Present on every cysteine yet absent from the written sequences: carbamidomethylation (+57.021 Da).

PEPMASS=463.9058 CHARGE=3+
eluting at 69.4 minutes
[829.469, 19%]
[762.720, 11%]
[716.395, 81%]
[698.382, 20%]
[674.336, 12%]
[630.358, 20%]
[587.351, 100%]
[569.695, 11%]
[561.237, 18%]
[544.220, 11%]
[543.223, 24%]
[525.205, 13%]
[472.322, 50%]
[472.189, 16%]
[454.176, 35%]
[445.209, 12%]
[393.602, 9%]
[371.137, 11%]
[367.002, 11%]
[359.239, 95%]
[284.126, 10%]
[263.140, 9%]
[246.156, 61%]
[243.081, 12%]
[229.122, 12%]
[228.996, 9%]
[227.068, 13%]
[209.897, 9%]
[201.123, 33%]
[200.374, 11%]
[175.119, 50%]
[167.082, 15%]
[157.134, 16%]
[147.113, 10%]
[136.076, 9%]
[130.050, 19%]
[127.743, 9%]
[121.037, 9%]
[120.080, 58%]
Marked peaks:
m/z 175.119: y1
m/z 246.156: y2
m/z 359.239: y3
m/z 472.322: y4
m/z 587.351: y5
m/z 716.395: y6
m/z 829.469: y7
m/z 561.237: b5
m/z 698.382: y6-H2O
m/z 243.081: b2-H2O
m/z 371.137: b3-H2O
m/z 472.189: b4-H2O
m/z 543.223: b5-H2O
Candidate sequences: {"EMQTALEDLLAR": "99%"}
Modified residues: none; Theoretical neutral mass: 1388.6970 Da; Matched intensity: 59%; Bond coverage: 7 of 11; Organism: Mus musculus; Neutral mass: 1388.696 Da; Stretches of unproven order: E1-A5

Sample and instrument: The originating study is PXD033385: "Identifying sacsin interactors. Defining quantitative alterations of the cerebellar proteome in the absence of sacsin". Species listed for the study: Homo sapiens and Mus musculus. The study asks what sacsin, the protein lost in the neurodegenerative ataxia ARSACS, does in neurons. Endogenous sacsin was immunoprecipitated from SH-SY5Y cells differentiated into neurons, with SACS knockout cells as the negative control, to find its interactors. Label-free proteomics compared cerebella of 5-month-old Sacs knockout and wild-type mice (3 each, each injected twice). The sample: strain: C57BL/6; material: cerebellum; genotype: Sacs knockout; extract: whole tissue lysate (8 M urea); method: Orbitrap Exploris 480. Digestion protease: trypsin. The fragments were produced by HCD.